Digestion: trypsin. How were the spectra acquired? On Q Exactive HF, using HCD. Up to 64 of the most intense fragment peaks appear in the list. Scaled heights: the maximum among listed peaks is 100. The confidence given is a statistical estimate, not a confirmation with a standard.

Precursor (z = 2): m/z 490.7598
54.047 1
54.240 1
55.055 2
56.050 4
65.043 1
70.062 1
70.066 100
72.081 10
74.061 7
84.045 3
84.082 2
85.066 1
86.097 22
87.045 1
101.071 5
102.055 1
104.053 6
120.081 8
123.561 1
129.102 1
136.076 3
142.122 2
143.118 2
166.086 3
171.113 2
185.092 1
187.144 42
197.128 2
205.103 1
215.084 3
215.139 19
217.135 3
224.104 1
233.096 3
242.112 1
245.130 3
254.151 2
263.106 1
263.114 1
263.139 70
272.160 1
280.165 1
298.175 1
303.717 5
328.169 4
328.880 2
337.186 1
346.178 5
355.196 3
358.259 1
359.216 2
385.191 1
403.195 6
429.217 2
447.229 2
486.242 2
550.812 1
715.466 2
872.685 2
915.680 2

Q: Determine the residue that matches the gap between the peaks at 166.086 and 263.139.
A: gap=97.053; residue=proline (P); residue mass=97.053

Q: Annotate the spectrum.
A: [(70.066, "P immonium"), (74.061, "a1"), (86.097, "L/I immonium"), (104.053, "M immonium"), (120.081, "F immonium"), (143.118, "internal-LG-CO"), (166.086, "y1"), (171.113, "internal-LG"), (187.144, "a2"), (197.128, "b2-H2O"), (215.084, "internal-MT-H2O"), (215.139, "b2"), (233.096, "internal-MT"), (245.130, "y2-H2O"), (254.151, "internal-TLG-H2O"), (263.139, "y2"), (272.160, "internal-TLG"), (328.169, "b3-H2O"), (346.178, "b3"), (403.195, "y4-H2O"), (429.217, "b4-H2O"), (447.229, "b4")]

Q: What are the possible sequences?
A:
#1 TLMTLGTPF | 0.98